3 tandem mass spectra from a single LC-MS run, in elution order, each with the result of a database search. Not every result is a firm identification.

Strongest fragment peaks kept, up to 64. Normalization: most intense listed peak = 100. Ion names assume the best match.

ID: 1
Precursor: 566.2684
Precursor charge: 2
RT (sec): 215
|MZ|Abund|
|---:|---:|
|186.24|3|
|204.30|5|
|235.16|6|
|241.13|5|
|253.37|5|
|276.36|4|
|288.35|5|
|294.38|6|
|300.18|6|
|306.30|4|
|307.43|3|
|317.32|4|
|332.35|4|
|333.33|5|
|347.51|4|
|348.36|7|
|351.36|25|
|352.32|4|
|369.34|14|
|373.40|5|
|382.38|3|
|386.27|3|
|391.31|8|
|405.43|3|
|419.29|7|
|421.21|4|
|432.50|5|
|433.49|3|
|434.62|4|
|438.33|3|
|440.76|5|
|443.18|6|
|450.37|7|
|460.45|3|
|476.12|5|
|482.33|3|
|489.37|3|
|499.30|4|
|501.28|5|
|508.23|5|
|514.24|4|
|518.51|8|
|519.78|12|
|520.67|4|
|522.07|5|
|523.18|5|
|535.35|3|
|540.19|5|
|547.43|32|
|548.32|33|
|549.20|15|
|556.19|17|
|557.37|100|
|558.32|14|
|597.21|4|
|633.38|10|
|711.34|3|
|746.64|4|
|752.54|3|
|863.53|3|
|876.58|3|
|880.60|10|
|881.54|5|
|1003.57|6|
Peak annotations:
mz,ion
276.36,y2+ +TR
518.51,y4+ +NQ
633.38,y5+ +D
1003.57,y8+ +EQI
499.30,b4+
501.28,y4-NH3+
241.13,b2-NH3+
369.34,b3-NH3+
482.33,b4-NH3+
711.34,b6-NH3+
557.37,prec-H2O++
Best candidate: QEQIDNQTR
Certainty: 40%
Other contenders: anything else (prob. 60%)

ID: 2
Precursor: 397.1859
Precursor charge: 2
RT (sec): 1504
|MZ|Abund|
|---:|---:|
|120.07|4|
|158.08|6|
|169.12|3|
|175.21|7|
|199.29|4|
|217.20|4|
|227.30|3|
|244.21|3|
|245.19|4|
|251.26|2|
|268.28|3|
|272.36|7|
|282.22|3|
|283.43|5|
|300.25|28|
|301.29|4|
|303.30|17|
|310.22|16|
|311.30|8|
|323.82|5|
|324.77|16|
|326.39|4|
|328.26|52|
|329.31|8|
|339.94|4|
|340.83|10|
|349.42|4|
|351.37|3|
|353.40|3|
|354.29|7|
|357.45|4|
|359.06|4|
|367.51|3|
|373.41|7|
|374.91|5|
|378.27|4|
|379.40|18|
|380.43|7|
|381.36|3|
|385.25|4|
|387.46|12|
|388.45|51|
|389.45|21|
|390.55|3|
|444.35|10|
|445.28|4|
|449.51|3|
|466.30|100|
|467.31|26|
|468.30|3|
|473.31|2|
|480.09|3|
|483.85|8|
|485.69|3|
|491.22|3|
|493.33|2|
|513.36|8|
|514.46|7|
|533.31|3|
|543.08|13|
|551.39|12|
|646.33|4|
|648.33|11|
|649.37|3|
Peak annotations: no ion series assigned
Best candidate: no peptide assigned

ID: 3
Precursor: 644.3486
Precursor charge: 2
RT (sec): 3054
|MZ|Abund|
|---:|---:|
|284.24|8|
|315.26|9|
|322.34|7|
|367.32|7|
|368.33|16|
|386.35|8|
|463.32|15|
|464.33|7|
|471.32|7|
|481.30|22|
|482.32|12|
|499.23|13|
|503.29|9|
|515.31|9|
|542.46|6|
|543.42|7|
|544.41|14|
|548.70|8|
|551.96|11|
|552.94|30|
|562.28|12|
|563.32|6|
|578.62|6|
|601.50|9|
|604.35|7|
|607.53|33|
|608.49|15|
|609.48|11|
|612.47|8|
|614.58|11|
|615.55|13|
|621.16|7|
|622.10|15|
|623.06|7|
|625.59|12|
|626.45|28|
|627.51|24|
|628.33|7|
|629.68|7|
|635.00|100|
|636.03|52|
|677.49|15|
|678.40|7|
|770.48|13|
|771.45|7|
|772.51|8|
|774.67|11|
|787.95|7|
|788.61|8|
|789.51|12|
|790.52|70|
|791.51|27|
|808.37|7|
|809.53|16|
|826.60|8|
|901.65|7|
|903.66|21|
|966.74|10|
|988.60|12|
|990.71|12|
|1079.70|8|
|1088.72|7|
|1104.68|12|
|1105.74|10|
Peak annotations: no ion series assigned
Best candidate: no confident match

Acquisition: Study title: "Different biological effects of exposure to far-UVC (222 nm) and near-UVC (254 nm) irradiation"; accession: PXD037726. Species sampled: Homo sapiens. Epidermis of reconstructed human skin removed, urea/thiourea lysis, DTT reduction, iodoacetamide alkylation, trypsin digestion, C18 StageTip desalting; nanoLC (PicoFrit C18, 212 min gradient) on LTQ Orbitrap Velos, data-dependent top-20 CID, label-free. Sample details: strain: reconstructed human skin (full-thickness, in vitro); material: epidermis; treatment: unirradiated control; time: 0 hour. Proteolysis was carried out with trypsin. Which instrument and fragmentation? LTQ Orbitrap Velos and CID. Fragment m/z values are accurate only to about 0.5.